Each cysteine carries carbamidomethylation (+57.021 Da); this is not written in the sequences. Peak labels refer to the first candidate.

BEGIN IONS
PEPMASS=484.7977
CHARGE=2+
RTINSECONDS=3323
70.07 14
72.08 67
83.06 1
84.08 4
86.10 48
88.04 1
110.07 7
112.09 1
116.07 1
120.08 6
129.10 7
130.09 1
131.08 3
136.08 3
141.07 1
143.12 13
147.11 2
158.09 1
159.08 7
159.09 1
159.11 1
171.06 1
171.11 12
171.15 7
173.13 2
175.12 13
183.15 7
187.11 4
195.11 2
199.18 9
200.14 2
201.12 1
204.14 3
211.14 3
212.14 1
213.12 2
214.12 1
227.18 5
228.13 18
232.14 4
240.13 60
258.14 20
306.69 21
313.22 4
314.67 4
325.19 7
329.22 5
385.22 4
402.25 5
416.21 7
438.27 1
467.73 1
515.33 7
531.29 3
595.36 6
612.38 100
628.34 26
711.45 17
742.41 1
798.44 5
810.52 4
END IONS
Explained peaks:
175.12 → y1+ +R
402.25 → y3+ +NL
515.33 → y4+ +I
612.38 → y5+ +P
306.69 → y5++
711.45 → y6+ +V
810.52 → y7+ +V
159.08 → b2+ +AS
258.14 → b3+ +V
158.09 → y1-NH3+
385.22 → y3-NH3+
595.36 → y5-NH3+
141.07 → b2-H2O+
240.13 → b3-H2O+
131.08 → a2+
159.11 → int(SV-CO)
183.15 → int(PI-CO)
187.11 → int(SV)
200.14 → int(IN-CO)
211.14 → int(PI)
228.13 → int(IN)
325.19 → int(PIN)
438.27 → int(PINL)
70.07 → imm. P
72.08 → imm. V
86.10 → imm. L/I
112.09 → imm. R-NH3
Hits: {"ASVVPINLR": "99%"}
Calculated monoisotopic mass: 967.5815 Da
Error: -0.6 ppm
Backbone bonds with an ion: 6 of 8
Precursor neutral mass: 967.581 Da

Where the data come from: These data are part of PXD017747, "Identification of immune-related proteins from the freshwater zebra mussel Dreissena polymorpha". The material is from Dreissena polymorpha. The proteins had been digested by trypsin. Instrument of acquisition: Q Exactive HF.